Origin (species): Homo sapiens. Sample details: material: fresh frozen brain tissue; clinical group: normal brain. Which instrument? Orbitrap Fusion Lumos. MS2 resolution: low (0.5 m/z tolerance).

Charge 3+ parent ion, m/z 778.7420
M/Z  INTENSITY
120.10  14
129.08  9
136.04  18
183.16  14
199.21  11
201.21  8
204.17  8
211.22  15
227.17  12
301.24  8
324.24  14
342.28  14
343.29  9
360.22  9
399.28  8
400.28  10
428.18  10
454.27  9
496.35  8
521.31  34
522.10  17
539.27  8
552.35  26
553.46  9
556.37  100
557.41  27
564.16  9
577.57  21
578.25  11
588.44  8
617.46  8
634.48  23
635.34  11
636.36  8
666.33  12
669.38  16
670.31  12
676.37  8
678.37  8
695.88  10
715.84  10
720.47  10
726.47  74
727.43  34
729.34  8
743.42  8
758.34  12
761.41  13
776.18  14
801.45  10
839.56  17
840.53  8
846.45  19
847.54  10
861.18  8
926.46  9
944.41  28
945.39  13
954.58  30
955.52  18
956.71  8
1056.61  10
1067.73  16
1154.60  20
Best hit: TPDS(ph)PPTPAPLLLDLGIPVGQR
Estimated probability: 0.50
Also possible: TPDSPPT(ph)PAPLLLDLGIPVGQR (prob. 0.30); T(ph)PDSPPTPAPLLLDLGIPVGQR (prob. 0.15)
Positional isomers that this scan does not fully resolve.
Protein match: Mitogen-activated protein kinase kinase kinase 11 (MAP3K11, Q16584); Species: Homo sapiens; Observed mass: 2333.204 Da
Fragment annotation for the first candidate: 199.21 = b2, 342.28 = y3-H2O, 360.22 = y3, 521.31 = b10++, 556.37 = y5, 557.41 = y5 M+1, 578.25 = b5, 634.48 = b12++, 669.38 = y6, 678.37 = b7-H3PO4, 695.88 = y13++, 726.47 = y7, 727.43 = y7 M+1, 758.34 = b7-H2O, 776.18 = b7, 839.56 = y8, 840.53 = y8 M+1, 846.45 = b9-H3PO4, 847.54 = b9-H3PO4 M+1, 926.46 = b9-H2O, 944.41 = b9, 945.39 = b9 M+1, 954.58 = y9, 955.52 = y9 M+1, 1056.61 = b11-H3PO4, 1067.73 = y10, 1154.60 = b11